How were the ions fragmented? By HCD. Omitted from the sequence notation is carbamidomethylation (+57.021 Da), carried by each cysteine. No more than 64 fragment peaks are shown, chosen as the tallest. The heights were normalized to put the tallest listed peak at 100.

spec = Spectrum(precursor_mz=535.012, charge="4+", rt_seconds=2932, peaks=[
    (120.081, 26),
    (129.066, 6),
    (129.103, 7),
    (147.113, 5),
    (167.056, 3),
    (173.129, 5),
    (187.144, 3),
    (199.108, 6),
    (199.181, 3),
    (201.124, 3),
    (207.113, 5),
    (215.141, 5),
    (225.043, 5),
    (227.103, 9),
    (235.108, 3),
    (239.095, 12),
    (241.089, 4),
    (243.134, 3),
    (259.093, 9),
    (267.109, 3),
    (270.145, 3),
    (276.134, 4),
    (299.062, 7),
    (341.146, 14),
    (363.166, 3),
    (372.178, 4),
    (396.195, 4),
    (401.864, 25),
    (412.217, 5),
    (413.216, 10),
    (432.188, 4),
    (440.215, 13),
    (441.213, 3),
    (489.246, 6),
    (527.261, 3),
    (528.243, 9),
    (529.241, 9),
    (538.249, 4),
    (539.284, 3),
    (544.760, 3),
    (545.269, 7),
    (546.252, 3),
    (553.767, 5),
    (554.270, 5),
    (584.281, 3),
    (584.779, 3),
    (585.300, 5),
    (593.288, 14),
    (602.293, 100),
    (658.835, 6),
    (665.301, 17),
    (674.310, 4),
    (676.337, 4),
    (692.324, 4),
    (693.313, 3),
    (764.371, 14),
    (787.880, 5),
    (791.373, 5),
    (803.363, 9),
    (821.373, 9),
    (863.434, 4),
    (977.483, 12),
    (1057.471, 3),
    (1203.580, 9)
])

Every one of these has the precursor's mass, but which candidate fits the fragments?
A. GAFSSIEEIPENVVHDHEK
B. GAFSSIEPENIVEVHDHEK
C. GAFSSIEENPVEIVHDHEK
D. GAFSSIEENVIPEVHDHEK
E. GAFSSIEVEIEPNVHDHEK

Option A: GAFSSIEEIPENVVHDHEK. Matched b and y ion counts: 20 for A, 11 for B, 13 for C, 13 for D and 11 for E.

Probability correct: 99%
Matched peaks: imm. F (120.08), b2 (129.07), y1-H2O (129.10), y1 (147.11), internal SI-CO (173.13), internal PE-CO (199.11), internal SI (201.12), y3++ (207.11), internal IE-CO (215.14), internal PE (227.10), internal FS (235.11), internal IE (243.13), internal EE (259.09), internal HE (267.11), b3 (276.13), internal PEN (341.15), b4 (363.17), internal IEE (372.18), y10+++ (401.86), y3 (413.22), b5-H2O (432.19), internal PENV (440.22), y8++ (489.25), y4 (528.24), internal PENVV (539.28), y9-H2O++ (544.76), b6-H2O (545.27), y9++ (553.77), y9++ isotope (554.27), y10-H2O++ (593.29), y10++ (602.29), y11++ (658.84), y5 (665.30), b7-H2O (674.31), b7 (692.32), y6 (764.37), y13++ (787.88), b8-H2O (803.36), b8 (821.37), y7 (863.43), y8 (977.48), y10 (1203.58)